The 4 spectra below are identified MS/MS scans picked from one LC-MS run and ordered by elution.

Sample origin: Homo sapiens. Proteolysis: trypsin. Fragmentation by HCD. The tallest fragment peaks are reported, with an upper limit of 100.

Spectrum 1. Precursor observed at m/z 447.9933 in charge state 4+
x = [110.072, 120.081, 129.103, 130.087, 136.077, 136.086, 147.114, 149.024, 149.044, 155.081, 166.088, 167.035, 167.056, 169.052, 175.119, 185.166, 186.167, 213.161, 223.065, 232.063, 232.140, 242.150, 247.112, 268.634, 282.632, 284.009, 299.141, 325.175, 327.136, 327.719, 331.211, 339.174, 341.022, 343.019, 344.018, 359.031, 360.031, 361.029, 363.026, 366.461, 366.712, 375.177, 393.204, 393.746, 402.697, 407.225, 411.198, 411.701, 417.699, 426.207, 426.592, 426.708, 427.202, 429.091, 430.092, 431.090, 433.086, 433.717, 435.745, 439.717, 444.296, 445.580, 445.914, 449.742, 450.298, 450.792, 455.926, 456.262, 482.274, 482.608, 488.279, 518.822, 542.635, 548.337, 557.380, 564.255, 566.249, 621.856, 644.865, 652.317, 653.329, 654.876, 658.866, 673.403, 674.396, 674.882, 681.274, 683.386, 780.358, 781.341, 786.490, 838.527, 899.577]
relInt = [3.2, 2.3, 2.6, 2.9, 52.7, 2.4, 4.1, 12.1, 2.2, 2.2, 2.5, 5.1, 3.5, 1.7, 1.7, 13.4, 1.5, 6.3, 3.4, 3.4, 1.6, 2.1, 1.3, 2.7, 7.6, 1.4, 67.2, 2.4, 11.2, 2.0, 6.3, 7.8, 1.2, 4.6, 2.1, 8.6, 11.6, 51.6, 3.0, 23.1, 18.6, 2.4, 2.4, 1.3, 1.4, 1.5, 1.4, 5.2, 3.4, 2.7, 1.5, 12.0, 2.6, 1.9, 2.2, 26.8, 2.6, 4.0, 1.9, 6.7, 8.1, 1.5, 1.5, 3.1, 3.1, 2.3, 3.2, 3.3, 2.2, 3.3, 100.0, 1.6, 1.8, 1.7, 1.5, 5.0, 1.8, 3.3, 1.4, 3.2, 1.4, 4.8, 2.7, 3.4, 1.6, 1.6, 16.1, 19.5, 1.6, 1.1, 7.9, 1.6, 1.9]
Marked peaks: y1 = 147.114, y6 = 673.403, y7 = 786.490, y7++ = 393.746, y8 = 899.577, y8++ = 450.298, y9++ = 518.822, y12++ = 654.876, y13++ = 683.386, y13+++ = 455.926, y14+++ = 488.279, y14++++ = 366.461, y15+++ = 542.635, y15++++ = 407.225, b2 = 327.136, y1-H2O = 129.103, y1-NH3 = 130.087, y13-NH3++ = 674.882, a2 = 299.141, internal-PG = 155.081, internal-PGGSQH = 564.255, H immonium = 110.072, Y immonium = 136.077, y14++++ iso1 = 366.712, y13+++ iso1 = 456.262
Candidate: YYPGGSQHLISRPSVK
Match confidence: very high, 99%
Competing matches: -
From protein: Kinase D-interacting substrate of 220 kDa (KIDINS220, Q9ULH0)
Measured neutral mass: 1787.944 Da

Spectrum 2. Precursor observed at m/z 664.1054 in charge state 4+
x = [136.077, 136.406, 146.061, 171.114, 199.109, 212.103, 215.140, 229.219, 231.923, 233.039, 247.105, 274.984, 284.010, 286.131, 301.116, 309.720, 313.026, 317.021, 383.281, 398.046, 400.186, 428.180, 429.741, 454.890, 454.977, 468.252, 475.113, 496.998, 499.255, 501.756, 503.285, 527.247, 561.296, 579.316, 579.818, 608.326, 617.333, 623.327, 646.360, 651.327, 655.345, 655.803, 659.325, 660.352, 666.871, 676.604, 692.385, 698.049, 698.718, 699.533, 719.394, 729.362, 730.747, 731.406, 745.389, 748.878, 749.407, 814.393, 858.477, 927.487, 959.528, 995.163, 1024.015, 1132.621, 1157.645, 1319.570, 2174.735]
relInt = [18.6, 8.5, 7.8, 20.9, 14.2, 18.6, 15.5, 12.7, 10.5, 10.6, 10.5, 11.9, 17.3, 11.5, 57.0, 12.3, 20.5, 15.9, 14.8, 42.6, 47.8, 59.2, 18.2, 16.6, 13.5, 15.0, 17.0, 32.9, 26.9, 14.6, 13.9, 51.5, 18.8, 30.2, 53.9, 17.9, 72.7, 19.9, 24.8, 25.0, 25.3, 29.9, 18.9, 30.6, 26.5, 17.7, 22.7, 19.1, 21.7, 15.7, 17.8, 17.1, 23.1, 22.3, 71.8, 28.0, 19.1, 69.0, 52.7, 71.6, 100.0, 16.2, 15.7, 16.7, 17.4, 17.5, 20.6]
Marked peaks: y4 = 503.285, y5 = 617.333, y6 = 745.389, y7 = 858.477, y7++ = 429.741, y8 = 959.528, y10++ = 579.316, b4-H2O = 428.180, b5-H2O = 527.247, internal-ILR = 383.281, internal-PTTIQN = 655.345
Candidate: ETSQVILRPSSSPNPTTIQNENLK
Match confidence: high, 90%
Competing matches: -
From protein: Kinase D-interacting substrate of 220 kDa (KIDINS220, Q9ULH0)
Measured neutral mass: 2652.392 Da

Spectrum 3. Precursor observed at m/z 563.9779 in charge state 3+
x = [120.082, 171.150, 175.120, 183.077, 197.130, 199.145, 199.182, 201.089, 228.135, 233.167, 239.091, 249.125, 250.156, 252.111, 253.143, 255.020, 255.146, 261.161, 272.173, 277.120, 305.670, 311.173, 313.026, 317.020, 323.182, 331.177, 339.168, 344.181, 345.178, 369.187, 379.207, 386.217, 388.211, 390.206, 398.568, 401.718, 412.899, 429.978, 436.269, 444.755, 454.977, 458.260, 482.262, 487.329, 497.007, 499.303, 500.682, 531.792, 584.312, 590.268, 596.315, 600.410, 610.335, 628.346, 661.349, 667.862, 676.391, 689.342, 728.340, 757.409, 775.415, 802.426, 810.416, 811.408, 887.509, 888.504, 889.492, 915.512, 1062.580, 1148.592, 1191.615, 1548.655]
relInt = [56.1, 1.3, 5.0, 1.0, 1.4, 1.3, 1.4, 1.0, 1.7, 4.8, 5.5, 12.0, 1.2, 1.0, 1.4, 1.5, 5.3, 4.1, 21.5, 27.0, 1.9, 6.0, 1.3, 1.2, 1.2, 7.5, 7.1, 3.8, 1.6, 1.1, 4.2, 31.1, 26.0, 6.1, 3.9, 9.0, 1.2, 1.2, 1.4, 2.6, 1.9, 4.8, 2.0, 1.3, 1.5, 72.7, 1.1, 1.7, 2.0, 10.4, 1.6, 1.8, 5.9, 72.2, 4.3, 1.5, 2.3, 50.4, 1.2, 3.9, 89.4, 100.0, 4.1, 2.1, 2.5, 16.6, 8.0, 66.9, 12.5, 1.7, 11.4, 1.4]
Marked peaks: y1 = 175.120, y2 = 272.173, y3 = 386.217, y4 = 499.303, y4++ = 250.156, y5 = 628.346, y6 = 775.415, y6++ = 388.211, y7 = 888.504, y7++ = 444.755, b2 = 183.077, b4 = 339.168, b6 = 590.268, b7 = 689.342, b7++ = 345.178, b8 = 802.426, b8++ = 401.718, b9 = 915.512, b9++ = 458.260, b10 = 1062.580, b10++ = 531.792, b11 = 1191.615, b11++ = 596.315, y2-NH3 = 255.146, y3-NH3 = 369.187, y5-H2O = 610.335, y5-H2O++ = 305.670, y6-H2O = 757.409, y6-H2O++ = 379.207, a4 = 311.173, a7 = 661.349, internal-LN = 228.135, internal-IF-CO = 233.167, internal-FE-CO = 249.125, internal-NH = 252.111, internal-IF = 261.161, internal-FE = 277.120, internal-IFE = 390.206, F immonium = 120.082
Candidate: [Gln->pyro-Glu]-QAGVNHVLIFELNPR
Match confidence: very high, 99%
Competing matches: -
From protein: Solute carrier family 53 member 1 (XPR1, Q9UBH6)
Measured neutral mass: 1688.912 Da

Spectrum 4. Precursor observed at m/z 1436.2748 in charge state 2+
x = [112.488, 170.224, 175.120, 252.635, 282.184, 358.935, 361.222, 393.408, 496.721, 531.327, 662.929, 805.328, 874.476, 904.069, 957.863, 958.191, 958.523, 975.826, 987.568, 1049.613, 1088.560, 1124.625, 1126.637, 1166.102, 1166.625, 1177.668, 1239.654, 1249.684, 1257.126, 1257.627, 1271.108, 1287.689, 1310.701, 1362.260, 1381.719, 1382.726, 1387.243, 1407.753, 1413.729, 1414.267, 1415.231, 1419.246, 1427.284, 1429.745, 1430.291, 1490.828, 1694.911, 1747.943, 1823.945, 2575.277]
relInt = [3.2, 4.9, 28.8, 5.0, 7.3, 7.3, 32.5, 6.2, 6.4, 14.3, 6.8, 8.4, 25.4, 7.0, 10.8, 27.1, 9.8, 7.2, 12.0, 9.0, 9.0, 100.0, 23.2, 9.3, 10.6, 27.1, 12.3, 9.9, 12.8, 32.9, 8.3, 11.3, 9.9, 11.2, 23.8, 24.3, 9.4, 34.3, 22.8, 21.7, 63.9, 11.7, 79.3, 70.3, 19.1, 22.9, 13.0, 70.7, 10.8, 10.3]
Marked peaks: y1 = 175.120, y3 = 361.222, y5 = 531.327, y8 = 874.476, y9 = 987.568, y10 = 1124.625, y11 = 1239.654, y12 = 1310.701, y13 = 1381.719, y16 = 1694.911, y17 = 1823.945, y22++ = 1166.102, b12 = 1177.668, b15 = 1490.828, b18 = 1747.943, b3-H2O = 282.184, p-H2O++ = 1427.284, y13 iso1 = 1382.726
Candidate: VTVIGAGVTLHEALEAADHLSQQGISVR
Match confidence: high, 90%
Competing matches: -
From protein: Transketolase-like protein 2 (TKTL2, Q9H0I9)
Measured neutral mass: 2870.535 Da